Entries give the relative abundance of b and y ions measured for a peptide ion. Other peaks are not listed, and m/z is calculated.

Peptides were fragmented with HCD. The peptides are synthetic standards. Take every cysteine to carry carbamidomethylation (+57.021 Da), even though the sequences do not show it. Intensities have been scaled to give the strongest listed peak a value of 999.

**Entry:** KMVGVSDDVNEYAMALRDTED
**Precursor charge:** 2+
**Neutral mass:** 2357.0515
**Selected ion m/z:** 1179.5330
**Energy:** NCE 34
#Ion m/z;Relative;ion
359.211;999;b3
1021.462;919;y9
819.384;695;y7
515.301;692;b5
950.425;541;y8
1184.525;527;y10
635.263;487;y5
416.233;451;b4
260.143;396;b2
1526.679;376;y13
832.387;374;b8
717.360;344;b7
748.347;315;y6
1427.611;293;y12
602.333;276;b6
1313.568;257;y11
931.455;220;b9

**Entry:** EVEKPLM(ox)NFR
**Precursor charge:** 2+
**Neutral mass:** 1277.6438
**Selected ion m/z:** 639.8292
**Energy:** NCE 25
#Ion m/z;Relative;ion
793.403;999;y6
461.252;225;y7^2
525.774;203;y8^2
1050.540;140;y8
921.497;108;y7
358.161;90;b3
575.308;83;y9^2
229.118;73;b2
175.119;50;y1
696.350;37;y5
486.256;32;b4
397.205;26;y6^2

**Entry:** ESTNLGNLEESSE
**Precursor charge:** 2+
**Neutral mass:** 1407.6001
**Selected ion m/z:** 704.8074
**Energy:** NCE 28
#Ion m/z;Relative;ion
235.092;999;y2
148.060;811;y1
217.082;345;b2
545.257;302;b5
322.124;259;y3
829.405;171;b8
451.167;152;y4
432.173;120;b4
716.321;117;b7
580.210;105;y5
958.448;76;b9
693.294;73;y6
864.358;69;y8
977.442;58;y9
1087.490;54;b10
602.278;48;b6
318.130;20;b3

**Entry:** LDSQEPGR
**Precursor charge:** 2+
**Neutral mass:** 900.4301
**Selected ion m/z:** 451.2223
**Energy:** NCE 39
#Ion m/z;Relative;ion
329.193;999;y3
673.326;701;y6
788.353;403;y7
175.119;317;y1
458.236;221;y4
229.118;206;b2
586.294;58;y5
232.140;47;y2

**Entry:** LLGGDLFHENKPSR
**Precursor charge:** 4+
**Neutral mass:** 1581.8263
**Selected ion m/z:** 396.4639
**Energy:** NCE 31
#Ion m/z;Relative;ion
678.836;999;y12^2
434.225;971;y7^2
359.204;855;y3
507.759;778;y8^2
564.301;472;y9^2
730.384;404;y6
621.815;394;y10^2
650.326;310;y11^2
433.886;236;y11^3
601.342;208;y5
452.893;194;y12^3
867.443;194;y7
175.119;134;y1
227.175;130;b2
414.879;112;y10^3
487.299;110;y4
376.537;90;y9^3
180.106;74;y3^2
301.174;71;y5^2
262.151;60;y2
1014.512;59;y8
365.696;37;y6^2
612.822;33;b11^2
338.842;25;y8^3

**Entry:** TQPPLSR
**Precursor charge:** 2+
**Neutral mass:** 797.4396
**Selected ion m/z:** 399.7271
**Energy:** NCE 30
#Ion m/z;Relative;ion
569.341;999;y5
285.174;341;y5^2
230.114;227;b2
472.288;226;y4
236.648;59;y4^2
175.119;51;y1
375.235;22;y3
262.151;12;y2

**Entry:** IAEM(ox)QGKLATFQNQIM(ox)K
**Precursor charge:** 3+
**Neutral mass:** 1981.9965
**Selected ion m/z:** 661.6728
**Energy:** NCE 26
#Ion m/z;Relative;ion
935.464;999;y16^2
899.945;711;y15^2
649.334;582;y5
777.392;532;y6
835.424;518;y14^2
1025.508;488;y8
185.128;471;b2
924.461;414;y7
462.734;279;y7^2
294.148;273;y2
530.279;260;b10^2
147.113;256;y1
958.503;219;b9
444.236;205;b8^2
479.755;173;b9^2
774.381;163;b7
1059.550;104;b10
887.466;102;b8
788.893;99;b14^2
461.206;98;b4
314.171;95;b3
845.435;85;b15^2
589.265;81;b5
513.258;74;y8^2
667.842;70;b12^2
407.232;70;y3
389.200;69;y6^2
535.291;64;y4

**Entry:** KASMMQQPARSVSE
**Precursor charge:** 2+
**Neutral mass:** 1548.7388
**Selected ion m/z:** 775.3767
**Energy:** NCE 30
#Ion m/z;Relative;ion
745.384;999;y7
658.334;400;b12^2
1001.501;301;y9
873.442;276;y8
1132.542;271;y10
200.139;221;b2
805.370;216;b7
1350.614;187;y12
235.092;154;y2
608.800;141;b11^2
549.252;135;b5
565.284;117;b10^2
677.311;111;b6
418.212;106;b4
1263.582;103;y11
577.294;96;y5
287.171;90;b3
1421.651;80;y13
148.060;51;y1
648.331;43;y6
501.254;26;y9^2
973.459;25;b9
1129.561;18;b10
373.196;18;y7^2
902.422;15;b8
632.295;14;y11^2
1315.661;12;b12

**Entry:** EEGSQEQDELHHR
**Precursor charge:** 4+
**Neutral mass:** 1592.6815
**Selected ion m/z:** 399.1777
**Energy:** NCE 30
#Ion m/z;Relative;ion
312.178;999;y2
175.119;941;y1
449.237;818;y3
403.699;729;y6^2
225.122;458;y3^2
562.321;398;y4
281.664;340;y4^2
346.185;238;y5^2
467.728;184;y7^2
806.390;183;y6
532.249;147;y8^2
259.092;122;b2
691.363;70;y5
531.205;55;b5
316.114;47;b3
403.146;36;b4

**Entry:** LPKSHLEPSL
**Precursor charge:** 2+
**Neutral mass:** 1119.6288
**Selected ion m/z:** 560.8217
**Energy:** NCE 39
#Ion m/z;Relative;ion
316.187;999;y3
219.134;517;y2
563.330;350;b5
805.457;330;b7
132.102;184;y1
676.414;147;b6
282.169;118;b5^2
1007.552;111;y9
211.144;95;b2
495.274;83;b9^2
910.499;81;y8
504.280;74;y9^2
339.239;63;b3
110.071;59;imm H
403.232;51;b7^2
989.541;39;b9
451.758;39;b8^2
782.404;36;y7
695.372;30;y6
445.229;29;y4
426.271;26;b4
338.711;25;b6^2